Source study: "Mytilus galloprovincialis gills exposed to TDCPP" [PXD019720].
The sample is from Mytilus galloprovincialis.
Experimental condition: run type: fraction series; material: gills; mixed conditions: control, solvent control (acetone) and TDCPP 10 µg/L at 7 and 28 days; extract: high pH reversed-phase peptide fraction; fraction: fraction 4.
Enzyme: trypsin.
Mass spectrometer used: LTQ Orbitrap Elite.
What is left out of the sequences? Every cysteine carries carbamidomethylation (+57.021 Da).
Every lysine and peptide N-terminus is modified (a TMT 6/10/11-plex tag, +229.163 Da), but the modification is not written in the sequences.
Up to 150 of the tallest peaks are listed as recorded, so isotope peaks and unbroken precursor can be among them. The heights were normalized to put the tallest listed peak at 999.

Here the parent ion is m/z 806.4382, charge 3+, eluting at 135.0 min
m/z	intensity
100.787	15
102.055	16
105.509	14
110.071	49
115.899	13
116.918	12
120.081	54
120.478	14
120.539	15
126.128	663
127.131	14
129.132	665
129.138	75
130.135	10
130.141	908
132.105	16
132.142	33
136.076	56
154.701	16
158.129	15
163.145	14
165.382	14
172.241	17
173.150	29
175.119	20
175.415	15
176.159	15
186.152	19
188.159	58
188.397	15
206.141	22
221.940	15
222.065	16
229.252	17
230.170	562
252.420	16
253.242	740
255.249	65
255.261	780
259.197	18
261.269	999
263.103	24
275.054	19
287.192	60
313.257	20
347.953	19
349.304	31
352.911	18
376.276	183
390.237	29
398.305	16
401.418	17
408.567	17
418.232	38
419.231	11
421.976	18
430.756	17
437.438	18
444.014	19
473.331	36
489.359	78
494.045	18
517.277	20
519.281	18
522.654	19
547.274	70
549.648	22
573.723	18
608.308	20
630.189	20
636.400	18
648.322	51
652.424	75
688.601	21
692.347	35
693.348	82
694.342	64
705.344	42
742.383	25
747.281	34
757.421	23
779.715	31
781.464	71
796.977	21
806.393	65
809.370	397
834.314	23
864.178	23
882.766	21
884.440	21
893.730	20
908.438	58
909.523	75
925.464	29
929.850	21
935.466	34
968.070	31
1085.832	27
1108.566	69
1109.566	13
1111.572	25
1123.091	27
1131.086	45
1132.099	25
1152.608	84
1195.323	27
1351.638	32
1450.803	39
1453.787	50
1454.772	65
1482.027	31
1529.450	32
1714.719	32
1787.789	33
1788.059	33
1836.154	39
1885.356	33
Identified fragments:
376.276	y1 +K
489.359	y2 +L
652.424	y3 +Y
781.464	y4 +E
909.523	y5 +Q
1152.608	y7 +NE
287.192	b1 +G
418.232	b2 +M
547.274	b3 +E
694.342	b4 +F
809.370	b5 +D
908.438	b6 +V
259.197	a1
390.237	a2
519.281	a3
102.055	E immonium
120.081	F immonium
136.076	Y immonium
230.170	intact tag
126.128	reporter
127.131	reporter
129.132	reporter
129.138	reporter
130.135	reporter
130.141	reporter
419.231	b2 13C
Suggested sequence: GMEFDVKNEQEYLK
Confidence: confident, 99%
Close rivals: none close
Modified residues: only the fixed ones
Theoretical neutral mass: 2416.2917 Da
Precursor mass error: +0.4 ppm
Share of listed intensity explained: 47%
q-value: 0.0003
Precursor neutral mass: 2416.293 Da
Stretches of unproven order: N8-E9